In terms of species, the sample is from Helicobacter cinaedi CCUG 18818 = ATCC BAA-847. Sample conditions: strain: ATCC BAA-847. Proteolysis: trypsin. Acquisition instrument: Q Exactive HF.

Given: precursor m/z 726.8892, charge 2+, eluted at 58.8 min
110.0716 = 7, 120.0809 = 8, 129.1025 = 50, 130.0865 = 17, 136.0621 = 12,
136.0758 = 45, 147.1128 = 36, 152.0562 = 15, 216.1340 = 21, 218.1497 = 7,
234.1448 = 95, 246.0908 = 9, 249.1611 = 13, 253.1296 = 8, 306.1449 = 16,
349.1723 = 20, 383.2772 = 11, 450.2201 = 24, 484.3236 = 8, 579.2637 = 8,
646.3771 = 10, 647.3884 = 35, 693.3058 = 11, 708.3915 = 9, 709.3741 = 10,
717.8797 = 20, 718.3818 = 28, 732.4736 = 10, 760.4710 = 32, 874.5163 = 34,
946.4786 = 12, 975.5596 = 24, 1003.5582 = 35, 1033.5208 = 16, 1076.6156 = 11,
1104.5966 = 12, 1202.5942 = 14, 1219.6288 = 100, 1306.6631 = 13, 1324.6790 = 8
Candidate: RLITYLNETDSK (confidence 99%)
Modifications: none
Calculated mass: 1451.7620 Da
Backbone bonds with an ion: 9 of 11
Measured neutral mass: 1451.764 Da
Ions assigned: 129.10 y1-H2O, 130.09 y1-NH3, 136.08 Imm-Y, 147.11 y1, 216.13 y2-H2O, 234.14 y2, 349.17 y3, 383.28 b3, 450.22 y4, 484.32 b4, 579.26 y5, 647.39 b5, 693.31 y6, 717.88 p-H2O++, 718.38 p-NH3++, 732.47 a6, 760.47 b6, 874.52 b7, 975.56 a8, 1003.56 b8, 1076.62 a9, 1104.60 b9, 1219.63 b10, 1306.66 b11